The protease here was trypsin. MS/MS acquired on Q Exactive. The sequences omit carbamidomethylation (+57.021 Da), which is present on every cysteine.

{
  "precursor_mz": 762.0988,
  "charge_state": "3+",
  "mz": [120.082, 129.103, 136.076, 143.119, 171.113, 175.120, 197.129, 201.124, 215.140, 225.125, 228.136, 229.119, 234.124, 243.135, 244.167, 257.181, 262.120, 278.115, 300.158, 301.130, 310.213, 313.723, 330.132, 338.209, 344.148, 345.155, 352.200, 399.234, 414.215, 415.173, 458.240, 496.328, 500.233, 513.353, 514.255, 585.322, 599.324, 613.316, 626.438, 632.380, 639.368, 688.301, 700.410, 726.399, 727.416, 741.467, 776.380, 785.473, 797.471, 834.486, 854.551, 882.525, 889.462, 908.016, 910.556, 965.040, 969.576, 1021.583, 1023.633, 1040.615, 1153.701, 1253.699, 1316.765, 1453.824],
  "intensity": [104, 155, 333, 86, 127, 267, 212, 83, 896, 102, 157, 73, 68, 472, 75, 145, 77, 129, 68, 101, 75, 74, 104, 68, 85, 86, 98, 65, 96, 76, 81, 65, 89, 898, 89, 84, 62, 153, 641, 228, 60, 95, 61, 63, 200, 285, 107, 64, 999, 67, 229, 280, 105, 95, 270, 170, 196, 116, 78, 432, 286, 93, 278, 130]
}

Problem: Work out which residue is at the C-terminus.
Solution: Arginine [R].

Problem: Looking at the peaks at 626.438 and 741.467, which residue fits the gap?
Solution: gap=115.029; residue=aspartate (D); residue mass=115.027

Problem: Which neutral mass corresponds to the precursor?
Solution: Neutral mass: 2283.275 Da; formula: (m/z − 1.00728) × 3.

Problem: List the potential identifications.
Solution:
1) ELINFTLHYIADLDIPIKR | 99%

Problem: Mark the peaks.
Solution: 175.12 y1, 513.35 y4, 257.18 y4++, 626.44 y5, 313.72 y5++, 741.47 y6, 854.55 y7, 969.58 y8, 1040.62 y9, 1153.70 y10, 1316.77 y11, 1453.82 y12, 727.42 y12++, 834.49 y14++, 908.02 y15++, 965.04 y16++, 1021.58 y17++, 243.14 b2, 496.33 y4-NH3, 225.13 b2-H2O, 338.21 b3-H2O, 599.32 b5-H2O, 215.14 a2, 201.12 internal-DL-CO, 228.14 internal-IN, 229.12 internal-DL, 234.12 internal-NF-CO, 262.12 internal-NF, 300.16 internal-IAD, 301.13 internal-HY, 344.15 internal-DLD, 352.20 internal-TLH, 414.22 internal-LHY, 120.08 F immonium, 136.08 Y immonium

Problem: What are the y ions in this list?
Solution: y1, y4, y5, y6, y7, y8, y9, y10, y11, y12, y14, y15, y16 and y17.